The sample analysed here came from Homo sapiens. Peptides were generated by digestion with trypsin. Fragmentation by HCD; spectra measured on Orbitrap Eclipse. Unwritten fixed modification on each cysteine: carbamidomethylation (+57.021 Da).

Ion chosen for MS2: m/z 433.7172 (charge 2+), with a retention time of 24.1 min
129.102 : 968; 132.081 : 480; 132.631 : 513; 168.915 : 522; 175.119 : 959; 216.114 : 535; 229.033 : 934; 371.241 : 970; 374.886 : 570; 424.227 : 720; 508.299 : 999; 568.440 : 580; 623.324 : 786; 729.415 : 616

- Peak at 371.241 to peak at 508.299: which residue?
  For a gap of 137.058, the match is histidine (H), with residue mass 137.059.

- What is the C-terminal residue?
  Arginine, symbol R.

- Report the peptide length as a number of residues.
  7 residues long.

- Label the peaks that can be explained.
  175.119 (y1) | 216.114 (a2) | 371.241 (y3) | 508.299 (y4) | 623.324 (y5)

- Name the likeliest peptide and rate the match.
  GWDHPVR (prob. 99%)

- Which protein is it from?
  Zinc finger FYVE domain-containing protein 1 (ZFYVE1, Q9HBF4), residues 759 to 765.

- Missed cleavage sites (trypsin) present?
  None present.